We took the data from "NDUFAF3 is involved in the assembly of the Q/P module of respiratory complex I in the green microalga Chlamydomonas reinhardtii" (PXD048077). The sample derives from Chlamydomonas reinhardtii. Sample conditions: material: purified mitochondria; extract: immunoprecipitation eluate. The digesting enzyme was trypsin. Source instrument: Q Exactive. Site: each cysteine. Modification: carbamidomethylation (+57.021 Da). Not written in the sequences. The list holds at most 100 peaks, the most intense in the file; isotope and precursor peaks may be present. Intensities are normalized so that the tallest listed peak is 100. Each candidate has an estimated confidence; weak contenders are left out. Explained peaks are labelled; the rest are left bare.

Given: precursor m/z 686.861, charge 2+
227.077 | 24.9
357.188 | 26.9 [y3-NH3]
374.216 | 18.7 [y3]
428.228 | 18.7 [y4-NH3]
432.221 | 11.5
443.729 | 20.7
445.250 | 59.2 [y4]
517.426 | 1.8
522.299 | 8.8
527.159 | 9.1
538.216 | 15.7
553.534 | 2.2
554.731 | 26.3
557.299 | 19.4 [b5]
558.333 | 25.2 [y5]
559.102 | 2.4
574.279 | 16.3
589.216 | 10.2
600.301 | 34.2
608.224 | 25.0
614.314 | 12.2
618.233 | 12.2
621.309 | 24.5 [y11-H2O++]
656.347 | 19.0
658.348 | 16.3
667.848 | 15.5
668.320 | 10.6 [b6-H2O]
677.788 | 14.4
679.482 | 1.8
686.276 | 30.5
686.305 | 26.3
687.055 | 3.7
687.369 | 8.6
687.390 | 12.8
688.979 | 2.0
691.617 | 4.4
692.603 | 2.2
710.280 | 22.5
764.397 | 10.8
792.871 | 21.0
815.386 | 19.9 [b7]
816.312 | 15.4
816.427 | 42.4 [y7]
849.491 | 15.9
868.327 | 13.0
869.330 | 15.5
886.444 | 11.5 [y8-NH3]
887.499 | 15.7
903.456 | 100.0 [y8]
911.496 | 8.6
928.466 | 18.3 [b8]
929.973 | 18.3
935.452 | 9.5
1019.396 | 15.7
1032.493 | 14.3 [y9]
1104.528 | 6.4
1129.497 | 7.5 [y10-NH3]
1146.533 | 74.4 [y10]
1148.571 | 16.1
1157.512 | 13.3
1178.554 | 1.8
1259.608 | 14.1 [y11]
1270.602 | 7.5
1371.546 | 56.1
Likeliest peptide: LINESEEIAAQR
Estimated confidence: 0.99
Other candidates: none
Modifications: none
Elemental formula: C57H97N17O22
Explained intensity: 43%
Species: Chlamydomonas reinhardtii
Precursor neutral mass: 1371.707 Da
Order not fixed by the main ion series: A10-R12